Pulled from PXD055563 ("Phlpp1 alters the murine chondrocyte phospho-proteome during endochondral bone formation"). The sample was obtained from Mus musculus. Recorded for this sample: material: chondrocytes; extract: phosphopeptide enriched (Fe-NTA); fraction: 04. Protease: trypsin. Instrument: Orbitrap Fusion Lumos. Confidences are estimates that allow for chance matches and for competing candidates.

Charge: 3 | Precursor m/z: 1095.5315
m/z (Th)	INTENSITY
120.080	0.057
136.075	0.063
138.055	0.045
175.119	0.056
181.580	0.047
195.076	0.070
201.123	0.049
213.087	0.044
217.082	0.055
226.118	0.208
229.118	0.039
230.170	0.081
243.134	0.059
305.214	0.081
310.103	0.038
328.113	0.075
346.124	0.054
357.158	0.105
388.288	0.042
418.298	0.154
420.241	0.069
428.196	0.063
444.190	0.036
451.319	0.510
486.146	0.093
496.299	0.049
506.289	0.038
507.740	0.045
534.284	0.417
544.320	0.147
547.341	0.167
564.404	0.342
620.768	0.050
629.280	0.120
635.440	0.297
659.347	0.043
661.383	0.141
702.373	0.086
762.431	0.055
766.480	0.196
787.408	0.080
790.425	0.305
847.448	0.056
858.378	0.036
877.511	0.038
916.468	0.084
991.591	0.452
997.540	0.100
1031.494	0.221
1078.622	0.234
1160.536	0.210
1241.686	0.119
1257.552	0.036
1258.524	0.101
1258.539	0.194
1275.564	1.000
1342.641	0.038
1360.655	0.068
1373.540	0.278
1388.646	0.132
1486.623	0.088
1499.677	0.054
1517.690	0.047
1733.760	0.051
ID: [TMTpro]-LENEGS[Phospho]DEDIETDVLYSPQMALK[TMTpro] (0.99)
Modifications: a TMTpro tag on the N-terminus, phosphorylation on S6 and a TMTpro tag on K23 | Calculated monoisotopic mass: 3283.5704 Da | Matched intensity: 74% | Bond coverage: 15 of 22 | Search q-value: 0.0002 | Protein: Protein O-GlcNAcase (Oga, Q9EQQ9) | Species: Mus musculus | Residues the ladder does not order: S6-E8, E11-L15, P18-Q19
What each peak is:
Y immonium 136.08
int. DI-CO 201.12
int. TD 217.08
int. PQ 226.12
int. DI 229.12
int. IE 243.13
whole tag 305.21
int. ETD-H2O 328.11
int. ETD 346.12
int. PQM 357.16
b1+ 418.30
int. PQMA 428.20
int. SPQM 444.19
y1+ 451.32
y6++ 496.30
b2+ 547.34
y2+ 564.40
y3+ 635.44
b3+ 661.38
a4+ 762.43
y4+ 766.48
b4+ 790.43
b5+ 847.45
y5-NH3+ 877.51
b6-H3PO4+ 916.47
y6+ 991.59
b7-H3PO4+ 1031.49
y7+ 1078.62
b8-H3PO4+ 1160.54
y8+ 1241.69
b8+ 1258.52
b9-H3PO4+ 1275.56
b9+ 1373.54
b10-H3PO4+ 1388.65
b10+ 1486.62
b11-H3PO4+ 1517.69
b13-H3PO4+ 1733.76